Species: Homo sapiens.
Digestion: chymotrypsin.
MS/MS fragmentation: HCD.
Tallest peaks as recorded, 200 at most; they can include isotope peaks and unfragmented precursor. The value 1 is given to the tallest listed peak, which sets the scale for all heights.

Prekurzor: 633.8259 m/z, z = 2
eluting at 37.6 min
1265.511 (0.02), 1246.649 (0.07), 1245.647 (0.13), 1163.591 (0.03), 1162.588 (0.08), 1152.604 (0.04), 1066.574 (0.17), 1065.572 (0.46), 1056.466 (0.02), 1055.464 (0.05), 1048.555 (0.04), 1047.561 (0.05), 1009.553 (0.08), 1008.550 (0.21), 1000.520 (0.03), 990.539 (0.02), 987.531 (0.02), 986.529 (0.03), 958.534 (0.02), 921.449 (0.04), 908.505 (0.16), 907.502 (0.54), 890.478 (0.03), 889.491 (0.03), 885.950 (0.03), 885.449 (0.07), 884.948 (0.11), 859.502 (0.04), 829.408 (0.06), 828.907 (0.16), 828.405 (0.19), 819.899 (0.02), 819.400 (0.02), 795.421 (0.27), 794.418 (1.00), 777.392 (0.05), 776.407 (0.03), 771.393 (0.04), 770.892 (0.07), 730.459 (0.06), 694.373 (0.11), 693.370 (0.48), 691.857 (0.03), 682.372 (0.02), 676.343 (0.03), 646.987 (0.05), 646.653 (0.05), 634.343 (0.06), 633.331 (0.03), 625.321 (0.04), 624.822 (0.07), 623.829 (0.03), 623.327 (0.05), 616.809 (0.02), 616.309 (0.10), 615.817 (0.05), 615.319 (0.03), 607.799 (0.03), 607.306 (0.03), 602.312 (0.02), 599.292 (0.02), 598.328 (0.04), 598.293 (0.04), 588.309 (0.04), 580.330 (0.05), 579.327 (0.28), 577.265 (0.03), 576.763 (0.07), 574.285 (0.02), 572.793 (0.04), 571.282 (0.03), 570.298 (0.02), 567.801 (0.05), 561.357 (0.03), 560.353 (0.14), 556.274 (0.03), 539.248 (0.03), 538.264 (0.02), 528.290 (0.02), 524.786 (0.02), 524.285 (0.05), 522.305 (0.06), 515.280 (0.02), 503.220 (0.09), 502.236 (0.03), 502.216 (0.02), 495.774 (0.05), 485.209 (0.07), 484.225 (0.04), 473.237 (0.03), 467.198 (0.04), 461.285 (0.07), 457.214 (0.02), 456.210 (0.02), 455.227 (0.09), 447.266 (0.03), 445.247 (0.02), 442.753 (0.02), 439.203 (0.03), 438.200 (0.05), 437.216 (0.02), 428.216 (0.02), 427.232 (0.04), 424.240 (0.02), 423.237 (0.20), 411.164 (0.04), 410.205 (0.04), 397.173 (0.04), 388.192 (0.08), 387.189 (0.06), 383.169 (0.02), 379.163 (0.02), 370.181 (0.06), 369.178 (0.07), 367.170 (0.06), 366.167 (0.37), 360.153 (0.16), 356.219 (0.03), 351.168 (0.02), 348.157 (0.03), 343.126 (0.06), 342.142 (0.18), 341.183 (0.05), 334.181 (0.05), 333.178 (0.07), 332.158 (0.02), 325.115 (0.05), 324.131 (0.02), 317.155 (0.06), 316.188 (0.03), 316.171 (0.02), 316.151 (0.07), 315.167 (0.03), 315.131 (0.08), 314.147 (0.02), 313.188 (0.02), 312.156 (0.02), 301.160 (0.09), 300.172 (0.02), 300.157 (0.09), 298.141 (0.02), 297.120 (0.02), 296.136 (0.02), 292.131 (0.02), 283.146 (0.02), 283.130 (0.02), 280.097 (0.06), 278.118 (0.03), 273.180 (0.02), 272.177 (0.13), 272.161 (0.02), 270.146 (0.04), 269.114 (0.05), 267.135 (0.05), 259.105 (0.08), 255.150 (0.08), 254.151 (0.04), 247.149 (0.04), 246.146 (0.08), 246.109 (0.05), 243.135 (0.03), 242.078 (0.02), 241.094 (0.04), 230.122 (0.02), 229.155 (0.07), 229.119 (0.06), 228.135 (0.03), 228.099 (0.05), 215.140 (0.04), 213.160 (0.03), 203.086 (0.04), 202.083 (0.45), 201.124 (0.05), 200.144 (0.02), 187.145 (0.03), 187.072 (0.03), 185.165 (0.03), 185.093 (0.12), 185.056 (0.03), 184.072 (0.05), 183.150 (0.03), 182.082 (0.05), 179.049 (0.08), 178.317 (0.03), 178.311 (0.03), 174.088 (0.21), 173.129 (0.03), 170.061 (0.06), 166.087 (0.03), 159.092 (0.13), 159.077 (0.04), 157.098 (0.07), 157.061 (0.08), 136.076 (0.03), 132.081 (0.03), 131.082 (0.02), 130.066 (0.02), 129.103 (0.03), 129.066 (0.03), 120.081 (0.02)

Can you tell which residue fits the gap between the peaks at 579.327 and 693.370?
Here the gap is 114.043, a match for asparagine (N) with its residue mass of 114.043.

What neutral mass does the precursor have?
Evaluating 2 × (m/z − 1.00728) gives 1265.637 Da.

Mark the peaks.
y1 at 166.087 | y2 at 267.135 | y3 at 423.237 | y4 at 522.305 | y5 at 579.327 | y6 at 693.370 | y7 at 794.418 | y8 at 907.502 | y9 at 1008.550 | y10 at 1065.572 | y11 at 1152.604 | b2 at 202.083 | b3 at 259.105 | b4 at 360.153 | b5 at 473.237 | b6 at 574.285 | b10 at 1000.520 | y6-NH3 at 676.343 | y7-H2O at 776.407 | y7-NH3 at 777.392 | y8-H2O at 889.491 | y8-NH3 at 890.478 | y8-H2O(2+) at 445.247 | y9-H2O at 990.539 | y9-H2O(2+) at 495.774 | y10-H2O at 1047.561 | y10-H2O(2+) at 524.285 | y11-H2O(2+) at 567.801 | b2-H2O at 184.072 | b2-NH3 at 185.056 | b3-H2O at 241.094 | b3-NH3 at 242.078 | b4-H2O at 342.142 | b4-NH3 at 343.126 | b5-H2O at 455.227 | b5-NH3 at 456.210 | b6-H2O at 556.274 | a2 at 174.088 | a4 at 332.158 | parent-H2O(2+) at 624.822 | int(GV-CO) at 129.103 | int(GT-CO) at 131.082 | int(GV) at 157.098 | int(GT) at 159.077 | int(TL-CO) at 187.145 | int(TL) at 215.140 | int(SGT-H2O) at 228.099 | int(SGT) at 246.109 | int(GTL-H2O) at 254.151 | int(GTL) at 272.161 | int(TLT) at 316.188 | immonium F at 120.081 | b2 13C at 203.086 | y3 13C at 424.240 | y10-H2O(2+) 13C at 524.786 | y5 13C at 580.330 | parent-H2O(2+) 13C at 625.321 | y6 13C at 694.373 | y7 13C at 795.421 | y8 13C at 908.505 | y9 13C at 1009.553 | y10-H2O 13C at 1048.555 | y10 13C at 1066.574

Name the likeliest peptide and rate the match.
NSGTLTNGVRTF - 99%

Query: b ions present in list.
b2, b3, b4, b5, b6 and b10.

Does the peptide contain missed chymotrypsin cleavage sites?
1, after L5.

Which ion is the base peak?
The m/z 794.418 peak is y7, meaning the last 7 residues (TNGVRTF), charge 1+.

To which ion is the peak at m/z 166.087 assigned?
The annotation at m/z 166.087 is y1, which stands for the last residue (F), charge 1+.